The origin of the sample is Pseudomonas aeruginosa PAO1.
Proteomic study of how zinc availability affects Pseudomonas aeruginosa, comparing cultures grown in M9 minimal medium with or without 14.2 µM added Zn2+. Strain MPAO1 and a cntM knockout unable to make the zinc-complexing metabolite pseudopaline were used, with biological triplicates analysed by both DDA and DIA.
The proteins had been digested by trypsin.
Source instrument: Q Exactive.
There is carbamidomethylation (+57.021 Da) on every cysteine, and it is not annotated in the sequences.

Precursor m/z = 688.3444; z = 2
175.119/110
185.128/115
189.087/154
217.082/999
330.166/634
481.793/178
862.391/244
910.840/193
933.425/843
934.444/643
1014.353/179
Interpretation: SELIASNENGSVR (high, 90%)
Modified residues: none; Elemental formula: C55H94N18O23; Explained intensity: 72%; Bonds covered: 5 of 12; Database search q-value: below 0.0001; Protein match: B-type flagellar hook-associated protein 2 (fliD, Q9K3C5); Location: 333-345; Protein's organism: Pseudomonas aeruginosa; Precursor neutral mass: 1374.674 Da; Order not shown by the fragments: S1-E2, S6-V12
Fragment ions: 217.08 -> b2, 933.43 -> y9, 330.17 -> b3, 862.39 -> y8, 189.09 -> a2, 185.13 -> int. IA, 175.12 -> y1